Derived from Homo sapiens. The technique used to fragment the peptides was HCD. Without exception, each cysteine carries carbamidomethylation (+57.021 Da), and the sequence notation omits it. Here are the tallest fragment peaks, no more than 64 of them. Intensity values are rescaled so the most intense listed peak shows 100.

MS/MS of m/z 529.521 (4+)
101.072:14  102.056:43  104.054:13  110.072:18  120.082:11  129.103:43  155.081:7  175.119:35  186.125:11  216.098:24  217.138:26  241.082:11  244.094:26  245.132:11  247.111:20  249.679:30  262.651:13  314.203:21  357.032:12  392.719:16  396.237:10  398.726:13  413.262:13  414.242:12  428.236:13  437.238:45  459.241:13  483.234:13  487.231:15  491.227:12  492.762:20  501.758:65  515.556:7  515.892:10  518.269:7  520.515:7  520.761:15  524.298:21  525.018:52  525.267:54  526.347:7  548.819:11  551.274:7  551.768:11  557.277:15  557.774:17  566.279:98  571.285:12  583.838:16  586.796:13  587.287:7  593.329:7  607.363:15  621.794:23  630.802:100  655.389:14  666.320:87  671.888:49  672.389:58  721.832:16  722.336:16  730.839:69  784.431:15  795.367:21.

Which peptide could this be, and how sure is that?
KRQLEEAEEEAQRANASR (confident, 99%)

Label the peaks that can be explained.
m/z 101.072: imm(Q)
m/z 102.056: imm(E)
m/z 175.119: y1
m/z 392.719: b6++
m/z 396.237: b3-NH3
m/z 413.262: b3
m/z 428.236: b7++
m/z 437.238: y8++
m/z 492.762: b8++
m/z 501.758: y9++
m/z 518.269: y5
m/z 525.018: p-H2O++++
m/z 525.267: p-NH3++++
m/z 526.347: b4
m/z 557.277: b9++
m/z 557.774: b9++ isotope
m/z 566.279: y10++
m/z 630.802: y11++
m/z 655.389: b5
m/z 666.320: y12++
m/z 721.832: y13-H2O++
m/z 722.336: y13-H2O++ isotope
m/z 730.839: y13++
m/z 784.431: b6
m/z 795.367: y14++

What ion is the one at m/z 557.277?
The peak at m/z 557.277 is assigned to b9++, which represents the first 9 residues (KRQLEEAEE), charge 2+.

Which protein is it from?
Myosin-9 (MYH9, P35579), residues 1876 to 1893.

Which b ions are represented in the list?
b3, b4, b5, b6, b7, b8 and b9.

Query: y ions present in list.
y1, y5, y8, y9, y10, y11, y12, y13 and y14.